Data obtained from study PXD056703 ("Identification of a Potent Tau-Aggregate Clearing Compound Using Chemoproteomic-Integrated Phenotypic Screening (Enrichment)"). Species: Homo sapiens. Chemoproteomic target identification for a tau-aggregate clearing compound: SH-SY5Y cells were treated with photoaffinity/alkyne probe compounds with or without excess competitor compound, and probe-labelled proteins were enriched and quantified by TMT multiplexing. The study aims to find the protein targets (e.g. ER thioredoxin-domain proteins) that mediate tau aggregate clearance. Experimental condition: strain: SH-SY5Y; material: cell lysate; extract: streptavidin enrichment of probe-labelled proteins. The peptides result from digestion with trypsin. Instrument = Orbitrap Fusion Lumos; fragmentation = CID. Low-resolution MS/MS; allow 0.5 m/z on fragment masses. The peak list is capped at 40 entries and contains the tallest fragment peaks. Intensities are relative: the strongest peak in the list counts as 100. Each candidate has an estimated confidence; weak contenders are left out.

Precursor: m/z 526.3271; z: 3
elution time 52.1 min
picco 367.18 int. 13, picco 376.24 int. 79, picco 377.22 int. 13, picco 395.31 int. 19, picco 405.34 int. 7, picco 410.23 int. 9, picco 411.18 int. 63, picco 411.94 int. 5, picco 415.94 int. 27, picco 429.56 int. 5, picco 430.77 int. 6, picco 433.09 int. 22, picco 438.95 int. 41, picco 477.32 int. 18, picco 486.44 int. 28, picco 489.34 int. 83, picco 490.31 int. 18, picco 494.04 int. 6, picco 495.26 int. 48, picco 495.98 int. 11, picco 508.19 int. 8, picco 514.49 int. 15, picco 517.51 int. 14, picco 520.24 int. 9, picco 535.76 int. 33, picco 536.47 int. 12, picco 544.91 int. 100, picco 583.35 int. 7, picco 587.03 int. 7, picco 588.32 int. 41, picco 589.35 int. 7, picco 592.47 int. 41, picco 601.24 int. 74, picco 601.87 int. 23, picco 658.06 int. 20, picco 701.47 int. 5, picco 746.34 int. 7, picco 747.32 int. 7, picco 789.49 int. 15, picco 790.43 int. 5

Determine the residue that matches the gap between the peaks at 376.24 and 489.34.
Here the gap is 113.10, a match for leucine or isoleucine (L/I) with its residue mass of 113.08.

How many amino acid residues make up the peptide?
11 residues.

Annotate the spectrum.
  544.91 b9(2+)
  489.34 y2
  376.24 y1
  601.24 b10(2+)
  495.26 b8(2+)
  592.47 b10-18(2+)
  588.32 y3
  438.95 b7(2+)
  486.44 b8-18(2+)
  490.31 y2 13C
  789.49 b6
  517.51 y8(2+)
  377.22 y1 13C
  589.35 y3 13C
  701.47 y4
  790.43 b6 13C

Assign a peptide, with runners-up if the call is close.
#1 EK(tmt)GSSASLVLK(tmt), 0.99

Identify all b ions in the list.
b6, b7, b8, b9 and b10.